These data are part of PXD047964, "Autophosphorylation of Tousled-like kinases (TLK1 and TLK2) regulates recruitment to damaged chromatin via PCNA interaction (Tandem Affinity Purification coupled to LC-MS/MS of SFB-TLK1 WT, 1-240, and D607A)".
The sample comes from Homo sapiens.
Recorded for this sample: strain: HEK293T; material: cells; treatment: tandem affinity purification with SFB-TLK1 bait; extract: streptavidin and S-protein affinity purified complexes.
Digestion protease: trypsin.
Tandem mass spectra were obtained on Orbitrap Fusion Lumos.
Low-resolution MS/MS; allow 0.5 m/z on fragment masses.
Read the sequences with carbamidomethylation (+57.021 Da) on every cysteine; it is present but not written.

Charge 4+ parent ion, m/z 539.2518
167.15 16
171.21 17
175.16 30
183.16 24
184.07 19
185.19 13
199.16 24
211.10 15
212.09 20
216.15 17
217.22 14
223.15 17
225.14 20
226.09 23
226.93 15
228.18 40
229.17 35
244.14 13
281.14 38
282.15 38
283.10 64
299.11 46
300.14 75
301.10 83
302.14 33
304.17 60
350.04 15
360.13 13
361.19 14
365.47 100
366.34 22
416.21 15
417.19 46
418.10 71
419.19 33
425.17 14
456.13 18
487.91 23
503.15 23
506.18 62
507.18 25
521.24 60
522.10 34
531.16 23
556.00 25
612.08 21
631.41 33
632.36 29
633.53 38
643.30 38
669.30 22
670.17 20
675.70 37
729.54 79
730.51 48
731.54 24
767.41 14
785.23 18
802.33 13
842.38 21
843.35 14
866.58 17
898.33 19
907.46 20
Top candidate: INNEDN[Ammonia-loss]SQFKDHPTLNER 40%; or INNEDNSQ[Ammonia-loss]FKDHPTLNER 25%; or INN[Ammonia-loss]EDNSQFKDHPTLNER 5%
Identified fragments, taking the likeliest candidate:
167.15 16 unknown
171.21 17 unknown
175.16 30 y1
183.16 24 unknown
184.07 19 unknown
185.19 13 unknown
199.16 24 unknown
211.10 15 b2-NH3
212.09 20 unknown
216.15 17 unknown
217.22 14 unknown
223.15 17 unknown
225.14 20 unknown
226.09 23 unknown
226.93 15 unknown
228.18 40 b2
229.17 35 unknown
244.14 13 unknown
281.14 38 unknown
282.15 38 unknown
283.10 64 unknown
299.11 46 unknown
300.14 75 unknown
301.10 83 unknown
302.14 33 unknown
304.17 60 y2
350.04 15 unknown
360.13 13 unknown
361.19 14 unknown
365.47 100 y6²⁺
366.34 22 unknown
416.21 15 unknown
417.19 46 unknown
418.10 71 y3
419.19 33 unknown
425.17 14 unknown
456.13 18 unknown
487.91 23 unknown
503.15 23 unknown
506.18 62 unknown
507.18 25 unknown
521.24 60 unknown
522.10 34 unknown
531.16 23 unknown
556.00 25 unknown
612.08 21 unknown
631.41 33 unknown
632.36 29 y5
633.53 38 unknown
643.30 38 y16³⁺
669.30 22 unknown
670.17 20 unknown
675.70 37 unknown
729.54 79 y6
730.51 48 y6 isotope
731.54 24 unknown
767.41 14 unknown
785.23 18 y13²⁺
802.33 13 unknown
842.38 21 y14²⁺
843.35 14 unknown
866.58 17 y7
898.33 19 b8
907.46 20 unknown